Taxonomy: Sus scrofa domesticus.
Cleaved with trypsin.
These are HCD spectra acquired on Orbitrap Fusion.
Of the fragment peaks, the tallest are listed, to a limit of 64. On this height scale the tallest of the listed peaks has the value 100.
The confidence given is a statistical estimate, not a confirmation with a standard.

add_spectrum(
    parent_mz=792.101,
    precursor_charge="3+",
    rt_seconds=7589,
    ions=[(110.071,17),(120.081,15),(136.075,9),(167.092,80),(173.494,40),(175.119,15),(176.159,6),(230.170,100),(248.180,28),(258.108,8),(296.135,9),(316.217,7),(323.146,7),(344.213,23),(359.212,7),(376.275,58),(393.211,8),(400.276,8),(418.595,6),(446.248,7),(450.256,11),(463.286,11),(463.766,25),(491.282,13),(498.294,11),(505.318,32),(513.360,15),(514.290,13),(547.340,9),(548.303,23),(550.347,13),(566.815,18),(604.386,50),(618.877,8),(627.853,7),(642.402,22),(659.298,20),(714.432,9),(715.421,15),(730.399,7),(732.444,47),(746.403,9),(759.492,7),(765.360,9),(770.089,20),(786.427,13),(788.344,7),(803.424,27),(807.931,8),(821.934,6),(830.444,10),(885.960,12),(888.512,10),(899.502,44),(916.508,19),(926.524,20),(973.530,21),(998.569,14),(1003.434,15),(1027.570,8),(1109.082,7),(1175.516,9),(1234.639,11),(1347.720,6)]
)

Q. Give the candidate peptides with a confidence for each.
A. (+229.16)-NFGPTGIGFGGLTH(+57.02)QVEK(+229.16)
Conf.: very likely

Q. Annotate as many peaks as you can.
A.
* 110.07 = Imm-H
* 120.08 = Imm-F
* 230.17 = tag ion
* 296.14 = int(TH(+57.02))
* 316.22 = a1
* 323.15 = int(H(+57.02)Q)
* 344.21 = b1
* 376.28 = y1
* 463.29 = a2
* 463.77 = y5^2
* 491.28 = b2
* 505.32 = y2
* 514.29 = y6^2
* 548.30 = b3
* 604.39 = y3
* 627.85 = y9^2
* 714.43 = y4-H2O
* 715.42 = y4-NH3
* 732.44 = y4
* 746.40 = b5
* 803.42 = b6
* 821.93 = b14^2
* 885.96 = b15^2
* 888.51 = a7
* 916.51 = b7
* 926.52 = y5
* 973.53 = b8
* 1027.57 = y6
* 1234.64 = b11
* 1347.72 = b12